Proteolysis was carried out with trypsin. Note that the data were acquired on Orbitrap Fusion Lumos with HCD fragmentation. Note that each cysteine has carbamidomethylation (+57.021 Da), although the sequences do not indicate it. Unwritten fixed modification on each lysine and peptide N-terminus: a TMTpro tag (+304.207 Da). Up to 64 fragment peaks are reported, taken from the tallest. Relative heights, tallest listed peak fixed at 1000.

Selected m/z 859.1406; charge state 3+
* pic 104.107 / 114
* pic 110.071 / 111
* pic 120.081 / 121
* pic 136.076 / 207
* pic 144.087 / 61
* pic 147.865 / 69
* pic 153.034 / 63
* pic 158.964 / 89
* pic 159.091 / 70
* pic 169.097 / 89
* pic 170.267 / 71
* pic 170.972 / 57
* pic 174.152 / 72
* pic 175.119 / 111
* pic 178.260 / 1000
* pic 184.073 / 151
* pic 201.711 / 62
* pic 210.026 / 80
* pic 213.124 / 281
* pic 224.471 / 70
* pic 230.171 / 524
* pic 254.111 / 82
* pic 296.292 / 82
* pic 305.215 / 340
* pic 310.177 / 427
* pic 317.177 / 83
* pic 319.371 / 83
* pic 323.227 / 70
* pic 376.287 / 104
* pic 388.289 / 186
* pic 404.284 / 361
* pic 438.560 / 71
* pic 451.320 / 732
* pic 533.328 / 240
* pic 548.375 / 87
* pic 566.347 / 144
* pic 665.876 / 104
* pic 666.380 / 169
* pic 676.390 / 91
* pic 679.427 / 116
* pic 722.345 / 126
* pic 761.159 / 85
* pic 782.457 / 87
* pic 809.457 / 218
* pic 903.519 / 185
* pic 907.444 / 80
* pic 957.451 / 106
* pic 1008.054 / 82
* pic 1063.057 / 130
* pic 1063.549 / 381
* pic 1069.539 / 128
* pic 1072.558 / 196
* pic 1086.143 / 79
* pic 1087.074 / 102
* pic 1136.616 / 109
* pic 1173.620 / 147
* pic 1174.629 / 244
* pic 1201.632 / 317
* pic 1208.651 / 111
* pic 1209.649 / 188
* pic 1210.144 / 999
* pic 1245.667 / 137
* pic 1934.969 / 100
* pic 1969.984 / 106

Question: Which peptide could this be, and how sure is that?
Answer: {"VELQELNDRFANYIDK": "99%"}

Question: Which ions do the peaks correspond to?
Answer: imm. F at 120.081, imm. Y at 136.076, intact tag at 305.215, a1 at 376.287, b1 at 404.284, y1 at 451.320, b2 at 533.328, y2 at 566.347, y8++ at 665.876, y8++ M+1 at 666.380, y3 at 679.427, b5 at 903.519, b15++ at 1063.057, y7 at 1174.629, b8 at 1245.667

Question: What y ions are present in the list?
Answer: y1, y2, y3, y7 and y8.

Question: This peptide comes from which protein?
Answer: Vimentin (Vim, P20152), residues 105 to 120.

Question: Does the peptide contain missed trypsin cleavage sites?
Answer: No cut occurred after R9, so the count is 1.